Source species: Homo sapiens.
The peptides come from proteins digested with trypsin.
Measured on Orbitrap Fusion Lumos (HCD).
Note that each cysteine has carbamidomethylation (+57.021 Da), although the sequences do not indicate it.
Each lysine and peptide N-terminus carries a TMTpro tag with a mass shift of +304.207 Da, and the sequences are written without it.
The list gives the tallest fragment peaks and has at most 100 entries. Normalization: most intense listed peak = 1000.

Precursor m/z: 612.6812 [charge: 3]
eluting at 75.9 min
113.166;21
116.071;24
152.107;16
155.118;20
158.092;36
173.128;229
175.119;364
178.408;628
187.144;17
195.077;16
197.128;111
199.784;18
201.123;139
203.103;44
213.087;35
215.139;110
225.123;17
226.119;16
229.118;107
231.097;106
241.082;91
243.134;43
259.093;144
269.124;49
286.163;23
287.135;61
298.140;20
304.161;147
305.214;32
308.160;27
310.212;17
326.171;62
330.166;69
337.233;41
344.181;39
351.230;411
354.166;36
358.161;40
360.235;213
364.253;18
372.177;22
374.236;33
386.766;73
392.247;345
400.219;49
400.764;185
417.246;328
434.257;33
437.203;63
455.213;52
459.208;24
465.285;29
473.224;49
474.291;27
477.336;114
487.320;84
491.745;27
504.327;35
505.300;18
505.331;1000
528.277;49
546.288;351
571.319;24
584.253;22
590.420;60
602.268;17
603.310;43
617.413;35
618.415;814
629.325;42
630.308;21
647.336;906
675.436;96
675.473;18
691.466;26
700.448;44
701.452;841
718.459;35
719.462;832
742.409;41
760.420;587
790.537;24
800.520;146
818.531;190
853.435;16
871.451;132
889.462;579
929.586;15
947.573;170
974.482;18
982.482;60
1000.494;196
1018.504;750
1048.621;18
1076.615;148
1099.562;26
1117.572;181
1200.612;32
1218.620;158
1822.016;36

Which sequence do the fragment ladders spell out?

Given a precursor m/z of 612.6812 and a charge of 3+, the neutral mass equals 1835.022 Da.

The y ladder begins at 19.018 (water plus a proton) and is read from the C-terminus:
y1 175.119: +156.101 = R
y2 304.161: +129.042 = E
y3 417.246: +113.085 = L/I
y4 546.288: +129.042 = E
y5 647.336: +101.048 = T
y6 760.420: +113.084 = L/I
y7 889.462: +129.042 = E
y8 1018.504: +129.042 = E
y9 1117.572: +99.068 = V
y10 1218.620: +101.048 = T
Step from the final y ion to the whole peptide (MH+): 617.41 = residues not identified by this step

Series: b; read from: N-terminus; start: a proton (1.007):
b1 392.247: +391.240 = S with the terminal +304.21
b2 505.331: +113.084 = L/I
b3 618.415: +113.084 = L/I
b4 719.462: +101.047 = T
b5 818.531: +99.069 = V
b6 947.573: +129.042 = E
b7 1076.615: +129.042 = E

Spectrum assigned to SIITVEELTEIER (calc. 1835.021 Da). The steps do not tell L from I, so the letters chosen there are not shown by the ladders.

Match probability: 99%
Ions assigned: [(175.119, "y1"), (304.161, "y2"), (417.246, "y3"), (546.288, "y4"), (647.336, "y5"), (760.420, "y6"), (889.462, "y7"), (1018.504, "y8"), (1117.572, "y9"), (1218.620, "y10"), (392.247, "b1"), (505.331, "b2"), (618.415, "b3"), (719.462, "b4"), (818.531, "b5"), (947.573, "b6"), (1076.615, "b7"), (158.092, "y1-NH3"), (287.135, "y2-NH3"), (400.219, "y3-NH3"), (528.277, "y4-H2O"), (629.325, "y5-H2O"), (630.308, "y5-NH3"), (742.409, "y6-H2O"), (871.451, "y7-H2O"), (1000.494, "y8-H2O"), (1099.562, "y9-H2O"), (1200.612, "y10-H2O"), (487.320, "b2-H2O"), (701.452, "b4-H2O"), (800.520, "b5-H2O"), (364.253, "a1"), (477.336, "a2"), (590.420, "a3"), (691.466, "a4"), (790.537, "a5"), (1048.621, "a7"), (173.128, "int TV-CO"), (187.144, "int IT-CO"), (197.128, "int IT-H2O"), (201.123, "int TV"), (203.103, "int TE-CO"), (213.087, "int TE-H2O"), (215.139, "int IT"), (225.123, "int EL-H2O"), (229.118, "int VE"), (231.097, "int TE"), (241.082, "int EE-H2O"), (243.134, "int EL"), (259.093, "int EE"), (326.171, "int ELT-H2O"), (330.166, "int TVE"), (344.181, "int ELT"), (354.166, "int EEL-H2O"), (358.161, "int VEE"), (372.177, "int EEL"), (459.208, "int TVEE"), (473.224, "int EELT"), (305.214, "whole tag")]